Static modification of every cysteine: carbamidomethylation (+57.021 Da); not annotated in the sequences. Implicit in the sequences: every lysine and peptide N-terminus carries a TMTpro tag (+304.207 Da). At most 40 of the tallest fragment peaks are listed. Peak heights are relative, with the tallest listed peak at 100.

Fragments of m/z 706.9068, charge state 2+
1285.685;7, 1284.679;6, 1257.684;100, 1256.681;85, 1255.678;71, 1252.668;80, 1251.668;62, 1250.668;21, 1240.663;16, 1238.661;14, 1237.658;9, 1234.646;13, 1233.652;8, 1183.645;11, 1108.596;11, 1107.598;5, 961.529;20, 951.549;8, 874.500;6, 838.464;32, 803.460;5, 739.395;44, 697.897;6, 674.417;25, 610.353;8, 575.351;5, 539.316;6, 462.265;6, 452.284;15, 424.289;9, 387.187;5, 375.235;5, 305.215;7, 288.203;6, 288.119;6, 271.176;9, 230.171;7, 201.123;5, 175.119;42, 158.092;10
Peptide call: FSAEVLSSLR
Assignment confidence: 0.99
Modified residues: only the fixed ones
Molecular formula: C57[13C]7H106N14[15N]2O19
Calculated monoisotopic mass: 1411.7996 Da
Bonds covered: 9 of 9
Protein: NLR family member X1 (NLRX1, Q86UT6)
Protein positions: 690-699
Precursor neutral mass: 1411.799 Da
Residues whose order the peaks leave open: none
Assigned peaks: y1+ 175.119, y2+ 288.203, y3+ 375.235, y4+ 462.265, y5+ 575.351, y6+ 674.417, y7+ 803.460, y8+ 874.500, y9+ 961.529, b1+ 452.284, b2+ 539.316, b3+ 610.353, b4+ 739.395, b5+ 838.464, b6+ 951.549, y1-NH3+ 158.092, y2-NH3+ 271.176, b8-H2O+ 1107.598, a1+ 424.289, precursor-H2O++ 697.897, int(SAE) 288.119, int(SAEV) 387.187, intact tag 305.215

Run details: The sample was obtained from Homo sapiens. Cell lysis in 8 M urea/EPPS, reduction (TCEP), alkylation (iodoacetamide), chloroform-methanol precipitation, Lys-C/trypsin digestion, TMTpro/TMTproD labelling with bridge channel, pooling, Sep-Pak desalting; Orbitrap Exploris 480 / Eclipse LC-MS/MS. Sample conditions: material: cells. The peptides come from proteins digested with trypsin. Precursors were fragmented using HCD.